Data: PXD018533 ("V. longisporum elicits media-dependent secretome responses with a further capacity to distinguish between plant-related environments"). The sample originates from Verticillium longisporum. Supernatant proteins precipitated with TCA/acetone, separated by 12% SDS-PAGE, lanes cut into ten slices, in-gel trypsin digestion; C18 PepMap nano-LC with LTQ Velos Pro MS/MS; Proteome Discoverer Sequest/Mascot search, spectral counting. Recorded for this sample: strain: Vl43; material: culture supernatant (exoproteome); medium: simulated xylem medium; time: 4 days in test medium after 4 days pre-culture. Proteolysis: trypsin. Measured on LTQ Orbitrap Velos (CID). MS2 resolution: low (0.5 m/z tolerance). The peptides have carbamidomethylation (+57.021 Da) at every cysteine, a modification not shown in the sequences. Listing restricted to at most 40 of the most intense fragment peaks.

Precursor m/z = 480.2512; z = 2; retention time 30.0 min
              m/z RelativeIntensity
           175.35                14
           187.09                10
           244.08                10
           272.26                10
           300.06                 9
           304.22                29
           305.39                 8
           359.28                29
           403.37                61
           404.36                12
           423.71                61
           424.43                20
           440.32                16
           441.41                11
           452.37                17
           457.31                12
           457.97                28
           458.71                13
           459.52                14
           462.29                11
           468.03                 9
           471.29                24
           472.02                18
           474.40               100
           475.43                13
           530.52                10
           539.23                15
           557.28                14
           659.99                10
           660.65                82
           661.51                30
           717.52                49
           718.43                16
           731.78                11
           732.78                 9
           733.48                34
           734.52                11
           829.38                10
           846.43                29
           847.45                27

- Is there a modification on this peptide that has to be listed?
  No, none.

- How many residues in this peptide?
  Number of residues: 8.

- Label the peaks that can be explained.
    175.35 y1 +R
  304.22 y2 +E
  403.37 y3 +V
  474.40 y4 +A
  660.65 y5 +W
  717.52 y6 +G
  359.28 y6^2+
  846.43 y7 +E
  423.71 y7^2+
  300.06 b3 +LEG
  557.28 b5 +WA
  457.31 y4-NH3
  272.26 a3
  471.29 parent-H2O^2+
  404.36 y3 M+1
  475.43 y4 M+1
  661.51 y5 M+1
  718.43 y6 M+1

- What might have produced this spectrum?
  LEGWAVER
Assignment confidence: secure
Other contenders: n/a

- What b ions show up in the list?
  b3 and b5.